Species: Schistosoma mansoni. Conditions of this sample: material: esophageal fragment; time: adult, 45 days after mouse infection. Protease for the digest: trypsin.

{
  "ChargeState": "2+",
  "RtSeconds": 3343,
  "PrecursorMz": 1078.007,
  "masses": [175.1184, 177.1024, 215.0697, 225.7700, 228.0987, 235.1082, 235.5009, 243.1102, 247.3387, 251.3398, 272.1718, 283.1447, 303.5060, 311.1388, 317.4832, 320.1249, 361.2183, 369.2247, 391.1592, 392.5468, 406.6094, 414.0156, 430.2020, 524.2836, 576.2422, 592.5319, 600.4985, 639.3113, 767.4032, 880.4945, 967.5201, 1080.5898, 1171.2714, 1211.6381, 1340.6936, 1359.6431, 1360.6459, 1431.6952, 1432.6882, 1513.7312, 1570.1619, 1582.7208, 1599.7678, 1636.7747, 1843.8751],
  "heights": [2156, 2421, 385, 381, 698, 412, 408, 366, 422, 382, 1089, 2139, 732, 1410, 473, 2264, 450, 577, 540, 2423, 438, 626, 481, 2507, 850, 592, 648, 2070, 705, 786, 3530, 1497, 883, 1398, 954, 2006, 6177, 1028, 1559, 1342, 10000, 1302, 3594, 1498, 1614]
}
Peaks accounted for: 175.1184 is y1 +R, 361.2183 is y3 +VS, 524.2836 is y4 +Y, 639.3113 is y5 +D, 767.4032 is y6 +K, 880.4945 is y7 +L, 967.5201 is y8 +S, 1080.5898 is y9 +I, 1211.6381 is y10 +M, 1340.6936 is y11 +E, 1599.7678 is y14 +SGD, 311.1388 is b2 +FY, 1582.7208 is y14-NH3, 283.1447 is a2
Plausible peptides:
- FYSSASGDEMISLKDYVSR 0.99
PTMs: none
Elemental formula: C94H143N23O33S
Calculated mass: 2153.9939 Da
Bond coverage: 12 of 18
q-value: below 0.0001
Neutral mass: 2153.999 Da
Order not shown by the fragments: F1-Y2, S3-A5, S6-D8, V17-S18